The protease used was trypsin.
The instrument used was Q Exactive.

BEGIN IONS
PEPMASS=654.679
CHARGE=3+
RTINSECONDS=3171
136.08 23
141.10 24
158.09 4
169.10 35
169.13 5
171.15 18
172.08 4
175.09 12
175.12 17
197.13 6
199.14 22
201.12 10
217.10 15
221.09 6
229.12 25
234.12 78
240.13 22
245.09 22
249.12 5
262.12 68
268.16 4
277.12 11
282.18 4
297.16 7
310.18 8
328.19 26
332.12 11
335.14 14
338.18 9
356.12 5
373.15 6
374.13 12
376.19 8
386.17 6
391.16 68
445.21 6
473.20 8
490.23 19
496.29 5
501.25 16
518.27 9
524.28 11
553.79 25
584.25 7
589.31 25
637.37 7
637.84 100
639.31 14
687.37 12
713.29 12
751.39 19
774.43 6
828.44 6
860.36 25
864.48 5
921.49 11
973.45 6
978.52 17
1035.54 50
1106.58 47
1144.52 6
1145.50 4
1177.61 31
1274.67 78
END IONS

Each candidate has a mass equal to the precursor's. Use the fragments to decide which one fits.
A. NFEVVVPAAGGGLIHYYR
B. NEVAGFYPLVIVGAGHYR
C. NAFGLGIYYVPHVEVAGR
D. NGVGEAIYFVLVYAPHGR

Answer: A
Matches (b and y ions) = 18 for A, 2 for B, 2 for C and 1 for D.

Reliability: 99%
Ion assignments: 136.08 = immonium Y | 141.10 = int. PA-28 | 158.09 = y1-17 | 169.10 = int. PA | 169.13 = int. VP-28 | 171.15 = int. VV-28 | 175.12 = y1 | 197.13 = int. VP | 199.14 = int. VV | 201.12 = int. EV-28 | 229.12 = int. EV | 234.12 = a2 | 240.13 = int. PAA | 245.09 = b2-17 | 249.12 = int. FE-28 | 262.12 = b2 | 268.16 = int. VPA | 277.12 = int. FE | 297.16 = int. PAAG | 310.18 = int. EVV-18 | 328.19 = int. EVV | 338.18 = y2 | 373.15 = b3-18 | 374.13 = b3-17 | 376.19 = int. FEV | 391.16 = b3 | 473.20 = b4-17 | 490.23 = b4 | 501.25 = y3 | 518.27 = y9^2+ | 553.79 = y10^2+ | 637.84 = y12^2+ | 687.37 = y13^2+ | 751.39 = y5 | 864.48 = y6 | 921.49 = y7 | 978.52 = y8 | 1035.54 = y9 | 1106.58 = y10 | 1177.61 = y11 | 1274.67 = y12
Further peaks fit a co-eluting peptide: YGNLFEMYDR (2+, m/z 654.29): 221.09 = b2 | 335.14 = b3 | 584.25 = y4 | 713.29 = y5 | 860.36 = y6 | 973.45 = y7 | 1144.52 = y9